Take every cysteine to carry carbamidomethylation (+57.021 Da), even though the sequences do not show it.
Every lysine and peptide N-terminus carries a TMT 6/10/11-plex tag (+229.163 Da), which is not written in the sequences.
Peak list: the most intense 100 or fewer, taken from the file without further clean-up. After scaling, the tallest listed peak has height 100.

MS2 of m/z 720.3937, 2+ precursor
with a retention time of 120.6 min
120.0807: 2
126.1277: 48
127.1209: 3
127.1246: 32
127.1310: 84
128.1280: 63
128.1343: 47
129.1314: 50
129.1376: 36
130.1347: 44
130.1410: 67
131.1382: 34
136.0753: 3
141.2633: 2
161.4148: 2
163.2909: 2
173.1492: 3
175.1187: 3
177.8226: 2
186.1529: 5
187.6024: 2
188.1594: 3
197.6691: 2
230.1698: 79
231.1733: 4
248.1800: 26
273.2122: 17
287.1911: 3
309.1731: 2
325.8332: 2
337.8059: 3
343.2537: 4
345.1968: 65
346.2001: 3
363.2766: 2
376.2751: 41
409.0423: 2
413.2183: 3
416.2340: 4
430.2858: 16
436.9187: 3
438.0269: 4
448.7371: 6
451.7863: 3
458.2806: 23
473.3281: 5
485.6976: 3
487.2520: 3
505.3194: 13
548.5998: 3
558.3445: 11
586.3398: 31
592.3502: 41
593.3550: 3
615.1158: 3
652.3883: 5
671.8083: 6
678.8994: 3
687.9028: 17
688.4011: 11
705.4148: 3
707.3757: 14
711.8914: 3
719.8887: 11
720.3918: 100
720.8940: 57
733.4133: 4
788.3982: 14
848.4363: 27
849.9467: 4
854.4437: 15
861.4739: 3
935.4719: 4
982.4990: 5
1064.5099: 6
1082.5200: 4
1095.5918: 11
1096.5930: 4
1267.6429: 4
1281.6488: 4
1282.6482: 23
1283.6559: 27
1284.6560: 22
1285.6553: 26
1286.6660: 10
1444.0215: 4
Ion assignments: precursor^2+ (720.3918), reporter (127.1310), intact tag (230.1698), reporter (130.1410), b1 (345.1968), reporter (128.1280), precursor^2+ iso1 (720.8940), reporter (129.1314), reporter (126.1277), reporter (128.1343), reporter (130.1347), y1 (376.2751), y3 (592.3502), reporter (129.1376), reporter (131.1382), reporter (127.1246), b3 (586.3398), b5 (848.4363), b2 (458.2806), a2 (430.2858), y5 (854.4437), y4 (707.3757), y2 (505.3194), y7 (1095.5918), a3 (558.3445), b7 (1064.5099), y6 (982.4990), b6 (935.4719), b4 (733.4133), intact tag iso1 (231.1733), y7 iso1 (1096.5930), a4 (705.4148), y3 iso1 (593.3550), b1 iso1 (346.2001), reporter (127.1209), F immonium (120.0807)
Best hit: DIQFDSEK [99%]
Elemental formula: C58[13C]8H104N12[15N]2O21 | Theoretical neutral mass: 1438.7710 Da | Error: +1.3 ppm | Bond coverage: 7 of 7 | Protein: Polyunsaturated fatty acid 5-lipoxygenase (ALOX5, P09917) | Residues: 167-174 | Taxon: Homo sapiens | Neutral mass: 1438.773 Da | Residues the ladder does not order: none

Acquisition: Organism: Homo sapiens. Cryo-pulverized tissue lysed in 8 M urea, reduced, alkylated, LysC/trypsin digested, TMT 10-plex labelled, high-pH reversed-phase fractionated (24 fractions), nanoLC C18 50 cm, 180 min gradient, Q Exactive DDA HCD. Experimental condition: material: lung tissue; clinical group: never-smoker lung adenocarcinoma without EGFR or ALK alteration; extract: tryptic peptides, high-pH reversed-phase fraction, global proteome; fraction: 5. Proteolytic enzyme: trypsin. Instrument and fragmentation method: Q Exactive, HCD.